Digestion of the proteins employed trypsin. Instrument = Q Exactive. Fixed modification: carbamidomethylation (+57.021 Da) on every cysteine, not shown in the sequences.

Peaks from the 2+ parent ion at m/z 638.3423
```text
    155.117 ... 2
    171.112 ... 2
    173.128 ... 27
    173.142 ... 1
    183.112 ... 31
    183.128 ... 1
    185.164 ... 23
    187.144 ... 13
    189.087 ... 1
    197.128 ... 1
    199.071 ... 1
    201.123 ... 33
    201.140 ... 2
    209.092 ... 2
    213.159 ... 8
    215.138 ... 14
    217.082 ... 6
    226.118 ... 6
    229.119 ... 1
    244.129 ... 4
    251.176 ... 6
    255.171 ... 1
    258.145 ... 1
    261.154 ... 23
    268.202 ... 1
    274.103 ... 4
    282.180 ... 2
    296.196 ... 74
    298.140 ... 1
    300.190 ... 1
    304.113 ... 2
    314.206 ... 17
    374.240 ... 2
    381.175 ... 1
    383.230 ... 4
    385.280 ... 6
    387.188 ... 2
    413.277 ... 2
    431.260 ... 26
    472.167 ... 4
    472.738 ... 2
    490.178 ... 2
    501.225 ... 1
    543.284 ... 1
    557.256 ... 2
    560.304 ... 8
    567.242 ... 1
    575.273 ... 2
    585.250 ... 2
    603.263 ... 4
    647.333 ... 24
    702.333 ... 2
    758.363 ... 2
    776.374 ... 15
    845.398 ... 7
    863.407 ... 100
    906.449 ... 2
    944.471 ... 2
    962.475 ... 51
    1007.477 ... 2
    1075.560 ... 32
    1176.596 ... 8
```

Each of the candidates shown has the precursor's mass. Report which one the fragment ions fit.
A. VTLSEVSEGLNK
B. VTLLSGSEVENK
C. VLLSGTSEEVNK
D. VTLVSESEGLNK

Best fit: D

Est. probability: 0.99
Marked peaks:
171.112,internal GL
173.128,a2
183.112,b2-18
185.164,internal LV-28
187.144,internal TL-28
189.087,internal SE-28
197.128,internal TL-18
199.071,internal SE-18
201.123,b2
213.159,internal LV
215.138,internal TL
217.082,internal SE
244.129,y2-17
261.154,y2
274.103,internal SEG
282.180,internal LVS-18
296.196,b3-18
300.190,internal LVS
304.113,internal SES
314.206,b3
374.240,y3
385.280,a4
387.188,internal SEGL
413.277,b4
431.260,y4
472.738,y9-18^2
560.304,y5
647.333,y6
758.363,y7-18
776.374,y7
845.398,y8-18
863.407,y8
944.471,y9-18
962.475,y9
1075.560,y10
1176.596,y11